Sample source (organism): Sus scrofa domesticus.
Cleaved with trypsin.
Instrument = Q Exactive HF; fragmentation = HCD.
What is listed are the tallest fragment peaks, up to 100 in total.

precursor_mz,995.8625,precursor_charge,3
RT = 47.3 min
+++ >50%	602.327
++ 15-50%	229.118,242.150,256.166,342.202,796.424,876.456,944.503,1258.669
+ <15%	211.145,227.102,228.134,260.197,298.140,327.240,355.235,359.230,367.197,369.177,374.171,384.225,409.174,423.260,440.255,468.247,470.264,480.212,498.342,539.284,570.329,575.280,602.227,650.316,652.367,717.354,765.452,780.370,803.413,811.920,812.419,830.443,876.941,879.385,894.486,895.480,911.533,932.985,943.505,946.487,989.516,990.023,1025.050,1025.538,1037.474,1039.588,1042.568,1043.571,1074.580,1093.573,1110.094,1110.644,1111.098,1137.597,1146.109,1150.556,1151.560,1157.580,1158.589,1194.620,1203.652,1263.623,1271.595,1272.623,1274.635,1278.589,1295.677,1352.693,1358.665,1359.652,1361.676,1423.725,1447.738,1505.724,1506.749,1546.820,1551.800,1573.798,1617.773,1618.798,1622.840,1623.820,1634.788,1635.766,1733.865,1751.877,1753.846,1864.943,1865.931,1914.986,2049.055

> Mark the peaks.
* 602.327 = y6
* 717.354 = y7
* 830.443 = y8
* 943.505 = y9
* 1137.597 = y10
* 1194.620 = y11
* 1295.677 = y12
* 1352.693 = y13
* 1423.725 = y14
* 1551.800 = y15
* 1622.840 = y16
* 811.920 = y16 2+
* 1751.877 = y17
* 1864.943 = y18
* 932.985 = y18 2+
* 989.516 = y19 2+
* 2049.055 = y20
* 1025.050 = y20 2+
* 1074.580 = y21 2+
* 1110.094 = y22 2+
* 1258.669 = y25 2+
* 229.118 = b2
* 342.202 = b3
* 470.264 = b4
* 812.419 = y8-H2O
* 803.413 = y16-NH3 2+
* 1733.865 = y17-H2O
* 227.102 = int PE
* 242.150 = int LQ
* 298.140 = int PEA
* 355.235 = int LLQ
* 369.177 = int PEAA
* 468.247 = int LQPE
* 539.284 = int PEAAVA
* 944.503 = y9 13C
* 990.023 = y19 2+ 13C
* 1865.931 = y18 13C

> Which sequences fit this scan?
* DLLQPEAAVALLEAQAGTGH[Carbamidomethyl]IIDPATSAR [85%]

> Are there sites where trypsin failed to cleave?
Missed cleavages: none.